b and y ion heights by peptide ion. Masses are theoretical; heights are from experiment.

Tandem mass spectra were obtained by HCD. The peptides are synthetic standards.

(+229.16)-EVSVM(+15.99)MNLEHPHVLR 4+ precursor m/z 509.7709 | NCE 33
[
175.119 (1400) [y1]
262.669 (600) [y4++]
288.203 (10000) [y2]
311.195 (1899) [y5++]
334.194 (200) [y8+++]
359.213 (600) [b1]
379.725 (700) [y6++]
387.271 (800) [y3]
444.246 (300) [y7++]
458.281 (1100) [b2]
500.788 (800) [y8++]
524.330 (700) [y4]
545.313 (3701) [b3]
557.809 (1300) [y9++]
621.383 (4299) [y5]
623.330 (1300) [y10++]
644.382 (2700) [b4]
696.847 (700) [y11++]
758.442 (1000) [y6]
791.417 (500) [b5]
887.485 (600) [y7]
1000.569 (200) [y8]
1114.612 (100) [y9]
]

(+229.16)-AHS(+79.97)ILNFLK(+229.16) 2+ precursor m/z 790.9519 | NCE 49
[
301.207 (10000) [b1]
376.276 (6299) [y1]
438.266 (3301) [b2]
489.360 (2400) [y2]
636.428 (1400) [y3]
750.471 (1000) [y4]
863.555 (500) [y5]
]

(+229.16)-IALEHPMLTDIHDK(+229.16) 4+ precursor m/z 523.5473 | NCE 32
[
314.684 (7500) [y3++]
343.254 (700) [b1]
371.226 (6899) [y4++]
376.276 (3000) [y1]
397.242 (4700) [b5++]
414.291 (1200) [b2]
428.740 (400) [y5++]
433.571 (2600) [y9+++]
445.768 (700) [b6++]
479.264 (1400) [y6++]
491.303 (8101) [y2]
511.289 (1700) [b7++]
527.375 (1801) [b3]
534.295 (200) [b12+++]
535.806 (2600) [y7++]
567.831 (1400) [b8++]
572.638 (300) [b13+++]
601.326 (2200) [y8++]
618.355 (300) [b9++]
628.362 (2600) [y3]
649.852 (6299) [y9++]
656.418 (9702) [b4]
675.868 (10000) [b10++]
732.410 (1200) [b11++]
741.446 (700) [y4]
793.477 (3999) [b5]
856.473 (600) [y5]
957.520 (600) [y6]
1070.604 (300) [y7]
]

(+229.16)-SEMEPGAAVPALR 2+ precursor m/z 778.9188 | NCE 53
[
175.119 (6602) [y1]
288.203 (900) [y2]
317.202 (4700) [b1]
359.240 (200) [y3]
446.245 (10000) [b2]
456.293 (2000) [y4]
555.361 (300) [y5]
577.285 (3799) [b3]
706.328 (5400) [b4]
754.457 (200) [y8]
803.381 (500) [b5]
851.510 (600) [y9]
860.402 (2100) [b6]
931.439 (700) [b7]
1002.476 (200) [b8]
]

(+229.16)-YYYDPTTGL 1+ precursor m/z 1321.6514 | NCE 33
[
290.171 (200) [y3]
393.234 (2400) [b1]
488.271 (600) [y5]
556.297 (2400) [b2]
719.360 (1500) [b3]
834.387 (10000) [b4]
931.440 (200) [b5]
1032.488 (400) [b6]
1133.535 (200) [b7]
1190.557 (200) [b8]
]

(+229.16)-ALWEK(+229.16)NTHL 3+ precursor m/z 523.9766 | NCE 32
[
132.102 (100) [y1]
269.161 (3401) [y2]
301.207 (500) [b1]
370.208 (500) [y3]
414.291 (1200) [b2]
421.258 (400) [y5++]
484.251 (200) [y4]
485.780 (100) [y6++]
543.839 (3201) [b5++]
578.819 (100) [y7++]
600.371 (1400) [b3]
600.861 (5498) [b6++]
635.361 (200) [y8++]
651.385 (10000) [b7++]
719.914 (600) [b8++]
729.413 (600) [b4]
]

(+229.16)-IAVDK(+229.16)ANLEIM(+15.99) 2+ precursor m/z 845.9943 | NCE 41
[
166.053 (1600) [y1]
279.137 (600) [y2]
343.254 (4299) [b1]
414.291 (4099) [b2]
493.326 (1400) [b5++]
513.360 (2000) [b3]
528.845 (1600) [b6++]
585.866 (10000) [b7++]
628.387 (9702) [b4]
642.408 (4500) [b8++]
706.929 (7998) [b9++]
763.471 (800) [b10++]
1056.682 (400) [b6]
1170.725 (1000) [b7]
]

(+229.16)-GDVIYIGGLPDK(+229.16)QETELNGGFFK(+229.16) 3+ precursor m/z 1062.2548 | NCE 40
[
287.192 (700) [b1]
376.276 (3000) [y1]
402.219 (10000) [b2]
501.287 (6699) [b3]
523.344 (2000) [y2]
614.371 (7402) [b4]
670.413 (900) [y3]
727.434 (800) [y4]
777.434 (6201) [b5]
784.456 (2000) [y5]
843.995 (300) [b12++]
890.518 (2100) [b6]
898.498 (1600) [y6]
908.024 (200) [b13++]
928.520 (1400) [y12++]
947.540 (1200) [b7]
972.546 (400) [b14++]
1004.561 (2600) [b8]
1011.582 (1100) [y7]
1023.070 (100) [b15++]
1034.559 (1000) [y14++]
1087.591 (300) [b16++]
1091.101 (100) [y15++]
1117.646 (1200) [b9]
1119.612 (200) [y16++]
1140.625 (600) [y8]
1148.123 (400) [y17++]
1201.154 (100) [b18++]
1204.665 (200) [y18++]
1241.673 (900) [y9]
1258.176 (100) [b20++]
1329.725 (500) [b11]
1370.715 (500) [y10]
1498.774 (200) [y11]
]

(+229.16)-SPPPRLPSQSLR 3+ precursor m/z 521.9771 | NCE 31
[
175.119 (10000) [y1]
317.202 (6665) [b1]
344.193 (3333) [y6++]
382.734 (6665) [b5++]
624.365 (10000) [y11++]
638.864 (6665) [b10++]
687.378 (10000) [y6]
695.406 (6665) [b11++]
800.462 (3333) [y7]
]

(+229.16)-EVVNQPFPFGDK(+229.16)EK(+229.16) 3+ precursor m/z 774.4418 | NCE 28
[
359.213 (2500) [b1]
376.276 (1400) [y1]
431.792 (10000) [y3++]
458.281 (2900) [b2]
489.305 (500) [y4++]
505.318 (500) [y2]
517.816 (1300) [y5++]
557.350 (3201) [b3]
591.350 (200) [y6++]
639.877 (8799) [y7++]
671.393 (2300) [b4]
713.411 (400) [y8++]
761.937 (8599) [y9++]
799.451 (7798) [b5]
825.966 (500) [y10++]
862.576 (800) [y3]
882.988 (1600) [y11++]
909.004 (300) [b12++]
932.522 (1600) [y12++]
973.525 (400) [b13++]
977.603 (200) [y4]
982.056 (900) [y13++]
1034.625 (600) [y5]
1043.572 (1700) [b7]
1181.693 (300) [y6]
1278.746 (2700) [y7]
1459.742 (700) [b11]
1522.867 (300) [y9]
]

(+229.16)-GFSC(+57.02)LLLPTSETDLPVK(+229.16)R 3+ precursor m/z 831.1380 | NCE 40
[
175.119 (2500) [y1]
287.192 (1200) [b1]
364.753 (1200) [y4++]
421.295 (6201) [y5++]
434.260 (1500) [b2]
478.808 (200) [y6++]
521.292 (1700) [b3]
529.332 (600) [y7++]
532.377 (300) [y2]
593.853 (100) [y8++]
631.445 (200) [y3]
681.323 (9199) [b4]
687.893 (300) [y10++]
728.498 (2300) [y4]
736.420 (2300) [y11++]
792.962 (400) [y12++]
794.407 (10000) [b5]
841.582 (5801) [y5]
907.491 (8501) [b6]
956.609 (700) [y6]
1020.575 (3201) [b7]
1057.657 (1000) [y7]
1117.628 (100) [b8]
1186.699 (500) [y8]
1218.675 (200) [b9]
1273.731 (1000) [y9]
1374.779 (800) [y10]
1471.832 (3101) [y11]
1584.916 (400) [y12]
1650.825 (100) [b13]
1698.000 (200) [y13]
]

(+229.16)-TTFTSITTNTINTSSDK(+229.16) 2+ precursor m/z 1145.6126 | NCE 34
[
331.218 (2000) [b1]
376.276 (10000) [y1]
432.266 (2200) [b2]
491.303 (1100) [y2]
578.335 (1700) [y3]
579.334 (2500) [b3]
665.367 (1899) [y4]
680.382 (2800) [b4]
766.414 (1899) [y5]
767.414 (3899) [b5]
880.457 (5698) [y6]
981.545 (1801) [b7]
993.541 (1200) [y7]
1082.593 (800) [b8]
1094.589 (1100) [y8]
1196.636 (1000) [b9]
1208.632 (1300) [y9]
1297.684 (1200) [b10]
1309.680 (1400) [y10]
1410.727 (3101) [y11]
1523.811 (600) [y12]
1524.811 (800) [b12]
1610.844 (500) [y13]
1711.891 (500) [y14]
1712.890 (400) [b14]
1914.949 (300) [b16]
]

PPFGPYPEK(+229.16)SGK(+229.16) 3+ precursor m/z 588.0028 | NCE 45
[
195.113 (1000) [b2]
342.181 (500) [b3]
376.276 (1801) [y1]
399.203 (1300) [b4]
433.297 (1801) [y2]
439.297 (1700) [y4++]
496.255 (100) [b5]
503.818 (1100) [y5++]
520.329 (3201) [y3]
552.345 (10000) [y6++]
633.877 (1200) [y7++]
682.403 (700) [y8++]
710.914 (1200) [y9++]
784.448 (500) [y10++]
877.587 (700) [y4]
1006.630 (400) [y5]
1103.682 (1899) [y6]
]

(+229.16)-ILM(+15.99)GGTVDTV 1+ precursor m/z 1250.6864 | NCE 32
[
334.161 (102) [y3]
343.254 (9795) [b1]
456.338 (10000) [b2]
603.374 (2959) [b3]
648.320 (102) [y7]
660.395 (1122) [b4]
717.417 (1224) [b5]
795.355 (306) [y8]
818.464 (2654) [b6]
908.439 (204) [y9]
917.533 (1531) [b7]
1032.560 (3572) [b8]
1133.607 (919) [b9]
]